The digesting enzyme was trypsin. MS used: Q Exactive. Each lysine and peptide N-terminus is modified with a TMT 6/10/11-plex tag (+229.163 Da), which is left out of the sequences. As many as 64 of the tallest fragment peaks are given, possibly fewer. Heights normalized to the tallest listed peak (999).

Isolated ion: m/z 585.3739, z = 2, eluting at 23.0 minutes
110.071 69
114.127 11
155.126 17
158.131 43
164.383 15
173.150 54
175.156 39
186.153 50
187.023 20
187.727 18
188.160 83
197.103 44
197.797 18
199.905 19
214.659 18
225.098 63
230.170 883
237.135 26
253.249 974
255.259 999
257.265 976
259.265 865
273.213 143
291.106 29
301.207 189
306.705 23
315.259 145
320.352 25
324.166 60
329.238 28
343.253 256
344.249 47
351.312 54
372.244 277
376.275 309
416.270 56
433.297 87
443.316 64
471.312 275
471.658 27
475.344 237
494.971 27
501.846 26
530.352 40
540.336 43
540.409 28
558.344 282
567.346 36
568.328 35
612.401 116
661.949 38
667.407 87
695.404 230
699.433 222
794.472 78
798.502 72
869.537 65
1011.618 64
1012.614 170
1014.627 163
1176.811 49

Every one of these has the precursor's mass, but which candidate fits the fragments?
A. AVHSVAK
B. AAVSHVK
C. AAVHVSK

Candidate B: AAVSHVK. b and y ions matched in the spectrum: 4 for A, 12 for B and 8 for C.

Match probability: 0.99
Peaks accounted for:
whole tag: 230.170
y1: 376.275
b4: 558.344
b2: 372.244
b3: 471.312
y2: 475.344
b5: 695.404
y4: 699.433
b1: 301.207
a1: 273.213
y3: 612.401
a5: 667.407
b6: 794.472
y5: 798.502
immonium H: 110.071
y6: 869.537
a3: 443.316
internal VSH: 324.166
a2: 344.249
b4-H2O: 540.336
a4: 530.352